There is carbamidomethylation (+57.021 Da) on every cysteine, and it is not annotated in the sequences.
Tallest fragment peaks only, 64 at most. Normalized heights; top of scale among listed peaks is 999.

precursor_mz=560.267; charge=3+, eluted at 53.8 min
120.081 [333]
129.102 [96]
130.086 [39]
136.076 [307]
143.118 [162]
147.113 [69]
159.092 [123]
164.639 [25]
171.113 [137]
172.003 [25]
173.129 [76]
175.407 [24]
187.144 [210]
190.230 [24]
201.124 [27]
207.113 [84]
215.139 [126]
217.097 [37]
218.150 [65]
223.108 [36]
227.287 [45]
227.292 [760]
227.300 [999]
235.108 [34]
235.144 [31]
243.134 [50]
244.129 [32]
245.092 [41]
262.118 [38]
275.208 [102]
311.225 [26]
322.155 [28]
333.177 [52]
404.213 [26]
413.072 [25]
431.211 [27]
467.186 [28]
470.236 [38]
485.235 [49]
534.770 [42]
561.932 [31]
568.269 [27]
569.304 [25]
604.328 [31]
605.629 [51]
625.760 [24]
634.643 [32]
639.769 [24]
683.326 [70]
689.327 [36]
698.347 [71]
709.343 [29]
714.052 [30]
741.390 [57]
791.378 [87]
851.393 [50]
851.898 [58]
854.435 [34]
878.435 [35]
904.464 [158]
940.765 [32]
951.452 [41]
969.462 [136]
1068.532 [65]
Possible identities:
1. FNWYVDGVEVHN(+0.98)AK [confident, 99%]
Mods: deamidation on N12 | Elemental formula: C78H107N19O23 | Calculated mass: 1677.7787 Da | Bond coverage: 10 of 13 | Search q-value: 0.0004 | Order taken from the database: F1-N2, W3-Y4, G7-V8
Labelled peaks:
120.081 [333] "immonium F"
129.102 [96] "y1-H2O+"
130.086 [39] "y1-NH3+"
136.076 [307] "immonium Y"
143.118 [162] "?"
147.113 [69] "y1+"
159.092 [123] "immonium W"
164.639 [25] "?"
171.113 [137] "?"
172.003 [25] "?"
173.129 [76] "?"
175.407 [24] "?"
187.144 [210] "?"
190.230 [24] "?"
201.124 [27] "y2-NH3+"
207.113 [84] "?"
215.139 [126] "?"
217.097 [37] "?"
218.150 [65] "y2+"
223.108 [36] "?"
227.287 [45] "?"
227.292 [760] "?"
227.300 [999] "?"
235.108 [34] "?"
235.144 [31] "?"
243.134 [50] "?"
244.129 [32] "?"
245.092 [41] "b2-NH3+"
262.118 [38] "b2+"
275.208 [102] "?"
311.225 [26] "?"
322.155 [28] "?"
333.177 [52] "y3+"
404.213 [26] "?"
413.072 [25] "?"
431.211 [27] "?"
467.186 [28] "?"
470.236 [38] "y4+"
485.235 [49] "y9++"
534.770 [42] "y10++"
561.932 [31] "?"
568.269 [27] "?"
569.304 [25] "y5+"
604.328 [31] "?"
605.629 [51] "?"
625.760 [24] "?"
634.643 [32] "?"
639.769 [24] "?"
683.326 [70] "?"
689.327 [36] "?"
698.347 [71] "y6+"
709.343 [29] "y12++"
714.052 [30] "?"
741.390 [57] "?"
791.378 [87] "?"
851.393 [50] "?"
851.898 [58] "?"
854.435 [34] "y8+"
878.435 [35] "?"
904.464 [158] "?"
940.765 [32] "?"
951.452 [41] "y9-H2O+"
969.462 [136] "y9+"
1068.532 [65] "y10+"

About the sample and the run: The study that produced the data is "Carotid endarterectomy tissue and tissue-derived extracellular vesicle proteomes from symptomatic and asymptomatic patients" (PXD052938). Species sampled: Homo sapiens. Digestion of the proteins employed trypsin. Measured on Orbitrap Exploris 480 (HCD).